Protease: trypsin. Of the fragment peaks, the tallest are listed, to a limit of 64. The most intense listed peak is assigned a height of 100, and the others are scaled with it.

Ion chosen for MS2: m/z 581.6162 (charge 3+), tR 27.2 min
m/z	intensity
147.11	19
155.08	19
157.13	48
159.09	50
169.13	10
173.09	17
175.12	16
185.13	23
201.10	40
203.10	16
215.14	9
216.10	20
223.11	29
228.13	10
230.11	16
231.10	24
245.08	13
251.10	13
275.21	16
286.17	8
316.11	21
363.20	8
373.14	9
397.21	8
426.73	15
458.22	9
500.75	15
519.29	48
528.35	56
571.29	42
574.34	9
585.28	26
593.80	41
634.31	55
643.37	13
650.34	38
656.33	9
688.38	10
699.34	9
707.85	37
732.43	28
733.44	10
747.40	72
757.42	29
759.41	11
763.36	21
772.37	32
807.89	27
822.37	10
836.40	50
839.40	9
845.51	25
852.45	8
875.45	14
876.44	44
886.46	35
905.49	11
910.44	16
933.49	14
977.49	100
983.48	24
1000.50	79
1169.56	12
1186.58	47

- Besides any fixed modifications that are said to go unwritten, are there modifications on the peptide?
  No, nothing to report.

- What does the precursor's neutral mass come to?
  From (m/z − 1.00728) × 3 we get 1741.827 Da.

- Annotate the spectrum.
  [(147.11, "y1"), (275.21, "y2"), (528.35, "y5"), (643.37, "y6"), (757.42, "y7"), (886.46, "y8"), (1000.50, "y9"), (500.75, "y9²⁺"), (1186.58, "y10"), (593.80, "y10²⁺"), (650.34, "y11²⁺"), (707.85, "y12²⁺"), (772.37, "y13²⁺"), (807.89, "y14²⁺"), (836.40, "y15²⁺"), (983.48, "y9-NH3"), (1169.56, "y10-NH3"), (585.28, "y10-NH3²⁺"), (699.34, "y12-NH3²⁺"), (763.36, "y13-H2O²⁺"), (155.08, "int. GP"), (245.08, "int. ED"), (316.11, "int. AED"), (373.14, "int. GAED"), (159.09, "Imm-W")]

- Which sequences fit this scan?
  AGAEDLWNENDGPVKK
Posterior probability: 99%

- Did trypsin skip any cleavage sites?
  After K15; 1 in total.

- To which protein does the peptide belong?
  ATP-dependent RNA helicase (C24_LOCUS5143, A0A5S9WRL9), residues 113 to 128.

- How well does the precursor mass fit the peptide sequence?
  We calculate m/z 581.6163, so the error is -0.2 ppm.

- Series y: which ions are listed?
  y1, y2, y5, y6, y7, y8, y9, y10, y11, y12, y13, y14 and y15.